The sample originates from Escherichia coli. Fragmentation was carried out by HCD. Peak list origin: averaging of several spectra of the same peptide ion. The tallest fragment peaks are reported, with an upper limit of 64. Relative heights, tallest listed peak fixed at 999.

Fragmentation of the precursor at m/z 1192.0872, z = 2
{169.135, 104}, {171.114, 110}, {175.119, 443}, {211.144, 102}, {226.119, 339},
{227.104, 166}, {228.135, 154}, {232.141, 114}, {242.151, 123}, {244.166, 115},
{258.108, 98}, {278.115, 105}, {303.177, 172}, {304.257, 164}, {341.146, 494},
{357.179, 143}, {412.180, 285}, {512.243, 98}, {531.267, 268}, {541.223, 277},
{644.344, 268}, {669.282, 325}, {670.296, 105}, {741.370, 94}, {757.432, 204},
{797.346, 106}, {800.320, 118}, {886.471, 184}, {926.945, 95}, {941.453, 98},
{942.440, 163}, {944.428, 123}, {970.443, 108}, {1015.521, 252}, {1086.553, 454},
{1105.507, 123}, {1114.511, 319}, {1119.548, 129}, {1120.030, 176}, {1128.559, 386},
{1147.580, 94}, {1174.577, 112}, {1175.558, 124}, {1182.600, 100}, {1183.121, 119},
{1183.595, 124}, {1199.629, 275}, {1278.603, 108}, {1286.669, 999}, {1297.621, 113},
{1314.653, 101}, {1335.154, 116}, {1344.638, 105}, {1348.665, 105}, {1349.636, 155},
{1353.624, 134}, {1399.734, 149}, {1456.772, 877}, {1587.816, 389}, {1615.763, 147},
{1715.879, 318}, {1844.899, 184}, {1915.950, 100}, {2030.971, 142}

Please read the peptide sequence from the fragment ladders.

The precursor, m/z 1192.0872 with charge state 2+, has neutral mass 2382.160 Da.

With water plus a proton (19.018) as the starting point, the y ladder from the C-terminus reads:
y1 175.119: +156.101 = R
y(n) 303.177: +128.058 = a gap (could be Q, or A + G, in either order)
y(n) 531.267: +228.090 = a gap (could be M + P, or N + N, in either order)
y(n) 644.344: +113.077 = L/I
y(n) 757.432: +113.088 = L/I
y(n) 886.471: +129.039 = E
y(n) 1015.521: +129.050 = E
y(n) 1086.553: +71.032 = A
y(n) 1199.629: +113.076 = L/I
y(n) 1286.669: +87.040 = S
y(n) 1399.734: +113.065 = L/I
y(n) 1456.772: +57.038 = G
y(n) 1587.816: +131.044 = M
y(n) 1715.879: +128.063 = Q
y(n) 1915.950: +200.071 = a gap (could be A + E, or C + P, in either order)
Step from the last y ion to MH+: 467.22 = residues not identified by this step

b series read N-terminus first; origin at a proton (1.007):
b(n) 226.119: +225.112 = a gap (could be P + Q, in either order)
b(n) 1297.621: +1071.502 = residues not identified by this step

Joining the ladders at b 226.119 and y 1915.950: 242.11 = a gap (could be N + Q, in either order)

The steps fix <gap 225.112><gap 242.11><gap 200.071>QMGLSLAEELL<gap 228.090><gap 128.058>R, where a mass stands for residues that they leave open. Each L may be isoleucine.

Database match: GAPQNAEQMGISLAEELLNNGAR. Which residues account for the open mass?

225.112 Da is GAP, whose residues add up to 225.111.
242.11 Da is QN, whose residues add up to 242.102.
200.071 Da is AE, whose residues add up to 200.080.
228.090 Da is NN, whose residues add up to 228.086.
128.058 Da is GA, whose residues add up to 128.059.
The whole peptide comes to 2382.160 Da, against 2382.160 measured.

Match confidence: 99%
Labelled peaks: 171.114 is internal GI, 175.119 is y1, 226.119 is b3, 228.135 is internal LN, 258.108 is internal EQ, 303.177 is y3, 531.267 is y5, 644.344 is y6, 757.432 is y7, 886.471 is y8, 1015.521 is y9, 1086.553 is y10, 1119.548 is y21-17^2, 1182.600 is y11-17, 1183.595 is y11-17 M+1, 1199.629 is y11, 1286.669 is y12, 1297.621 is b13, 1399.734 is y13, 1456.772 is y14, 1587.816 is y15, 1715.879 is y16, 1844.899 is y17, 1915.950 is y18